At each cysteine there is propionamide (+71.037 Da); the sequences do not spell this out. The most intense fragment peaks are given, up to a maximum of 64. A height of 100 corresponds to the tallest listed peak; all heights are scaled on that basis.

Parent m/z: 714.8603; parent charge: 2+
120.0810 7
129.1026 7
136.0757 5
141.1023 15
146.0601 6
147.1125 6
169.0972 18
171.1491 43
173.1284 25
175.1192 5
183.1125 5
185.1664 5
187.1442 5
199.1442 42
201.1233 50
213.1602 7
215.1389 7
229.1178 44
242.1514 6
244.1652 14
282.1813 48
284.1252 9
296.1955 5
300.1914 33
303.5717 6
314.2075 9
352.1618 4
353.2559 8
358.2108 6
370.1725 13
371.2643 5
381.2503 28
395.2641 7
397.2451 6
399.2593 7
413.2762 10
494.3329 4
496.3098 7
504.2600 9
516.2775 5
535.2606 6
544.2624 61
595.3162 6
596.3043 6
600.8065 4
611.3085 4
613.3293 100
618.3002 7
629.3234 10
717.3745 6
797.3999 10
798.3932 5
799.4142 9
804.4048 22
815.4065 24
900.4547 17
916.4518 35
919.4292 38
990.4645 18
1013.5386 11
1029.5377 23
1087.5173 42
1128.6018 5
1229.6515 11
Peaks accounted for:
544.2624,y10++
201.1233,a2
282.1813,internal-LPA
229.1178,b2
1087.5173,y10
919.4292,y8
804.4048,y7
990.4645,y9
504.2600,y4
284.1252,internal-PAN[Deamidated]
314.2075,a3
395.2641,internal-LLPA
618.3002,y5
535.2606,y10-H2O++
717.3745,y6
175.1192,y1
600.8065,y11++
Suggested sequence: DLLPAN[Deamidated]SVNPMTR
Confidence: 99%
Also possible: -
Elemental formula: C60H101N17O21S | Precursor error: -1.3 ppm | Share of listed intensity explained: 37% | Bond coverage: 9 of 12

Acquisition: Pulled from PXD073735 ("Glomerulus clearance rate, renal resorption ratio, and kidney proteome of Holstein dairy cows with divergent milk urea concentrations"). Material from Bos taurus was analysed. The protease here was trypsin. Spectrometer: Q Exactive HF.